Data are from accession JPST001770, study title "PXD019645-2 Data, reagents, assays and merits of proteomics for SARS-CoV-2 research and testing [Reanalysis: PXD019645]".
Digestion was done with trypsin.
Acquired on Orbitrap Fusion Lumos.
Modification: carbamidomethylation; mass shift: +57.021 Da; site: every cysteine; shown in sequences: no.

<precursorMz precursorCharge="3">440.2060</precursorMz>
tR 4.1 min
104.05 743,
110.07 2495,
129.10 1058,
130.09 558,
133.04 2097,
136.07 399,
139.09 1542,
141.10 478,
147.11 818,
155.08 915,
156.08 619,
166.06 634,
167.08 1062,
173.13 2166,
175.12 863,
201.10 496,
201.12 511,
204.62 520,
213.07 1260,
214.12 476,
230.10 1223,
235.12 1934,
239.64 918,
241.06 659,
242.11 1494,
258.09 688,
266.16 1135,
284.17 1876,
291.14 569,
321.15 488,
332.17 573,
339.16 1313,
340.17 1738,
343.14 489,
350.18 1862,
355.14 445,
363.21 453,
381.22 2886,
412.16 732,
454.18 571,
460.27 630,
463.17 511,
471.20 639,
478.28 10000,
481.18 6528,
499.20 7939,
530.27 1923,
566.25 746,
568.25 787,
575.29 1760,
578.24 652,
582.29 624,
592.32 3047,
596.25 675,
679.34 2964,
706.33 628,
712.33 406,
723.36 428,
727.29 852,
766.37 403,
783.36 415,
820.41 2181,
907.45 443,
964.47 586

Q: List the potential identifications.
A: CPPGSPMNPPHK - secure, 99%

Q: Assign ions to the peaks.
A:
  104.05 immonium M
  110.07 immonium H
  129.10 y1-H2O
  130.09 y1-NH3
  133.04 a1
  147.11 y1
  155.08 PG internal
  230.10 a2
  235.12 PH internal
  239.64 y4²⁺
  242.11 PGS internal
  258.09 b2
  266.16 y2-H2O
  284.17 y2
  332.17 PPH internal
  339.16 PPGS internal
  343.14 PMN internal
  355.14 b3
  363.21 y3-H2O
  381.22 y3
  412.16 b4
  460.27 y4-H2O
  471.20 a5
  478.28 y4
  481.18 b5-H2O
  499.20 b5
  568.25 a6
  575.29 y5-NH3
  578.24 b6-H2O
  592.32 y5
  596.25 b6
  706.33 y6-NH3
  723.36 y6
  727.29 b7
  820.41 y7
  907.45 y8
  964.47 y9

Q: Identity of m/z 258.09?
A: The peak at m/z 258.09 is b2: the first 2 residues (CP), charge 1+.

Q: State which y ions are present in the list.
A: y1, y2, y3, y4, y5, y6, y7, y8 and y9.